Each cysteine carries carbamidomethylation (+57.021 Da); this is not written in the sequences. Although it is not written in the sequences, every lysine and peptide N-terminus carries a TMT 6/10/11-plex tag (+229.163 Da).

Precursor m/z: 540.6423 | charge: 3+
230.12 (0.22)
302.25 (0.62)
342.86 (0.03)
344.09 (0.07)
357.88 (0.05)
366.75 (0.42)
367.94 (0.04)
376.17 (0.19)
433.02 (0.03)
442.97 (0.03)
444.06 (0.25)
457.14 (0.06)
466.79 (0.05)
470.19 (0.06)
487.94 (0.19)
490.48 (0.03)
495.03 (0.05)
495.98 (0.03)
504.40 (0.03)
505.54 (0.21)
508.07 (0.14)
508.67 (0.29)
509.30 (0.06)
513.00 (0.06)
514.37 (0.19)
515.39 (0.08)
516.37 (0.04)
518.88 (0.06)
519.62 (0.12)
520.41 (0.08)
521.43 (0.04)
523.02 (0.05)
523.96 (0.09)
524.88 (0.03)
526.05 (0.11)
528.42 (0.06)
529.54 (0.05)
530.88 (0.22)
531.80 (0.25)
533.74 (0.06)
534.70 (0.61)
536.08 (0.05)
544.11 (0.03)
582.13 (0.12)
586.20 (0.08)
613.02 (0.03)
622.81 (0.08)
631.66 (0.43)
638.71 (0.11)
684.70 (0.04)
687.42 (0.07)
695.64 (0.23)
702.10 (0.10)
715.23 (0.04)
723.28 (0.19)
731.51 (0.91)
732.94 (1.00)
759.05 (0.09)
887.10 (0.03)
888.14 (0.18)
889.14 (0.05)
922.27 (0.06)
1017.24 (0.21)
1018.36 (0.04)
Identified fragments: 376.17 y1 +K; 302.25 y3^2 +AR; 366.75 y4^2 +E; 495.03 y7^2 +AGE; 582.13 y9^2 +SS; 638.71 y10^2 +L; 344.09 b1 +N; 457.14 b2 +L; 544.11 b3 +S; 702.10 b5 +SA; 759.05 b6 +G; 888.14 b7 +E; 1017.24 b8 +E; 622.81 b10^2 +AR; 586.20 y3-NH3; 715.23 y4-NH3; 526.05 b3-H2O; 534.70 prec-H2O^3; 889.14 b7+i; 1018.36 b8+i
Top candidate: NLSSAGEEARK
Conf.: secure
Matched intensity: 34%; Cleavages seen: 9 of 10; Source protein: Plakophilin-4 (Pkp4, Q68FH0); Residues: 698-708; Organism: Mus musculus

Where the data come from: Organism: Mus musculus. The digest was prepared with trypsin. The experiment used CID for fragmentation. Fragment m/z values are accurate only to about 0.5.